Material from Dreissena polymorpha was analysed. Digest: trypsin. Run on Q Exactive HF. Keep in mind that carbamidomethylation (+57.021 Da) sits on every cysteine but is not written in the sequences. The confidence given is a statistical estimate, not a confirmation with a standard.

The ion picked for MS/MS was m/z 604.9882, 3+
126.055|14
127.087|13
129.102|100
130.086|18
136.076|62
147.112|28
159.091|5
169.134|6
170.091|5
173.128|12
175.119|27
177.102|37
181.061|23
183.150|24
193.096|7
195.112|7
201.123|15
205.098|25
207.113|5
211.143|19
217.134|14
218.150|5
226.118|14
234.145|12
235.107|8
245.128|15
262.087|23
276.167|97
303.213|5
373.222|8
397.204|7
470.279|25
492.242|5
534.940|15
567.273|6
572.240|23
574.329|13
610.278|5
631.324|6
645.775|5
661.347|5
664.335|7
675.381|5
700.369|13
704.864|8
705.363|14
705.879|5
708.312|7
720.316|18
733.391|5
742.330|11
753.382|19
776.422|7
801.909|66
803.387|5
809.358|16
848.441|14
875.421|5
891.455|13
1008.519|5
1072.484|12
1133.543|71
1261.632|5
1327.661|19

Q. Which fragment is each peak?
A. 175.119: y1, 183.150: a2, 211.143: b2, 276.167: y2, 373.222: internal PFK, 470.279: internal PPFK, 492.242: y4, 534.940: y14^3, 567.273: y10^2, 631.324: y11^2, 704.864: y12^2, 708.312: y6, 753.382: y13^2, 801.909: y14^2, 809.358: y7, 1133.543: y10, 1261.632: y11

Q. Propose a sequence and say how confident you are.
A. IPPPFKPQVTSETDTR
Confidence in the match: very high
Not ruled out: none